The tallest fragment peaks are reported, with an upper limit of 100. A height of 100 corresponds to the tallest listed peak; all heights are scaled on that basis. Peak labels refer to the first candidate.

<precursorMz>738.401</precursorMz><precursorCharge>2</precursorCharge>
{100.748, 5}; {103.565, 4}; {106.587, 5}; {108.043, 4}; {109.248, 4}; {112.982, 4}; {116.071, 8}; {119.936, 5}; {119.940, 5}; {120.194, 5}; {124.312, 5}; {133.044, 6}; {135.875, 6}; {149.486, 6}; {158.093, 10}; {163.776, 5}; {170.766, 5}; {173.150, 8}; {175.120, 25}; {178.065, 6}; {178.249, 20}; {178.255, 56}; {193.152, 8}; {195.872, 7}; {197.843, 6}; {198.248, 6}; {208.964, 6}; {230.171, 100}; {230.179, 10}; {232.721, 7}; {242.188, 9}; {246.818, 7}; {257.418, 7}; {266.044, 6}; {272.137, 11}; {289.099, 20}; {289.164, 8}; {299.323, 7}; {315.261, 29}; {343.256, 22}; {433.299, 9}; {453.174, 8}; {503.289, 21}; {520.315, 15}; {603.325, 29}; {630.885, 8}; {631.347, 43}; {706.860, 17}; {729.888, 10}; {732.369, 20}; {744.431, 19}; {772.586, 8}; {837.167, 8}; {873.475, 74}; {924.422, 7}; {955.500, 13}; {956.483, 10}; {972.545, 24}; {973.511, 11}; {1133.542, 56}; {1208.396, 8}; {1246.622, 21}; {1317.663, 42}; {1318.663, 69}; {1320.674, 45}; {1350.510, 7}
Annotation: 133.044 C(cam) immonium, 158.093 y1-NH3, 175.120 y1, 230.171 whole tag, 272.137 y2-NH3, 289.099 int C[Carbamidomethyl]Q, 289.164 y2, 315.261 a1, 343.256 b1, 503.289 b2, 603.325 y5, 631.347 b3, 729.888 precursor-NH3++, 732.369 y6, 744.431 b4, 873.475 b5, 956.483 y8-NH3, 972.545 b6, 973.511 y8, 1133.542 y9
Top candidate: [TMT6plex]-IC[Carbamidomethyl]QIEVQSNR
Conf.: 99%
PTMs: a TMT 6/10/11-plex tag on the N-terminus and carbamidomethylation on C2 | Elemental formula: C58[13C]4H107N18[15N]O20S | Backbone bonds with an ion: 8 of 9 | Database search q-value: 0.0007 | Protein: Isochorismatase hydrolase (Dhaf_2040, B8FRT9) | Residues: 164-173 | Species: Desulfitobacterium hafniense | Neutral mass: 1474.787 Da

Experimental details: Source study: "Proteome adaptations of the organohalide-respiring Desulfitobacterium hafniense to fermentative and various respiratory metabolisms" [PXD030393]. Taxonomy: Desulfitobacterium hafniense DCB-2. Sample conditions: strain: DCB-2; material: cells; extract: OFF-Gel peptide fraction; fraction: 08. Protease: trypsin. MS2 spectra: HCD, acquired on Orbitrap Fusion Lumos.